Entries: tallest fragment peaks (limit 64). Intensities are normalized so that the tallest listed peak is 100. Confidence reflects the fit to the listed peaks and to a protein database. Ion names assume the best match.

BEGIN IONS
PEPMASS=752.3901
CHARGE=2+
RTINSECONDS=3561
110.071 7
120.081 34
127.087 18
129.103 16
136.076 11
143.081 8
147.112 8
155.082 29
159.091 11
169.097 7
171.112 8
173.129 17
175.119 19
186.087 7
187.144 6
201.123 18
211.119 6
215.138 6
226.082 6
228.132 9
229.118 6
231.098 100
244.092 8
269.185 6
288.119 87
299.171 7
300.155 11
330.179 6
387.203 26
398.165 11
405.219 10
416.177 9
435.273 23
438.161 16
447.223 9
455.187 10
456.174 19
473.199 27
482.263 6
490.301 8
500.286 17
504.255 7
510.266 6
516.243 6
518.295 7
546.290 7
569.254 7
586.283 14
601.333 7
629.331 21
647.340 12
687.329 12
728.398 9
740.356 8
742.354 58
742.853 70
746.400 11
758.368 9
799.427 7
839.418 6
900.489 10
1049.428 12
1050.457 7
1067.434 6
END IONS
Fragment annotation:
m/z 120.08: F immonium
m/z 127.09: int GP-CO
m/z 155.08: int GP
m/z 171.11: int GL
m/z 173.13: a2+
m/z 186.09: int GQ
m/z 187.14: int TL-CO
m/z 201.12: b2+
m/z 215.14: int TL
m/z 229.12: int EV
m/z 231.10: y2+
m/z 288.12: y3+
m/z 299.17: int LGQ
m/z 300.16: int GLE
m/z 330.18: b3-H2O+
m/z 387.20: b4-H2O+
m/z 398.17: y4-H2O+
m/z 416.18: y4+
m/z 447.22: int FGLE
m/z 455.19: y5-H2O+
m/z 456.17: y5-NH3+
m/z 473.20: y5+
m/z 490.30: a5+
m/z 500.29: b5-H2O+
m/z 518.30: b5+
m/z 569.25: y6-NH3+
m/z 586.28: y6+
m/z 629.33: b6-H2O+
m/z 647.34: b6+
m/z 687.33: y7+
m/z 728.40: b7-H2O+
m/z 740.36: y8-H2O+
m/z 758.37: y8+
m/z 799.43: b8-H2O+
m/z 839.42: y9-H2O+
m/z 900.49: b9-H2O+
Putative peptide: SLFGLEVATLGQGPD 0.99
Modified residues: none
Chemical formula: C67H106N16O23
Monoisotopic mass: 1502.7617 Da
Intensity explained: 62%
Cleavages seen: 10 of 14
From protein: Glycosylated lysosomal membrane protein (GLMP, Q8WWB7)
Location: 232-246
Organism: Homo sapiens
Precursor neutral mass: 1502.766 Da

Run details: The sample was sourced from Homo sapiens. The fragmentation method was HCD.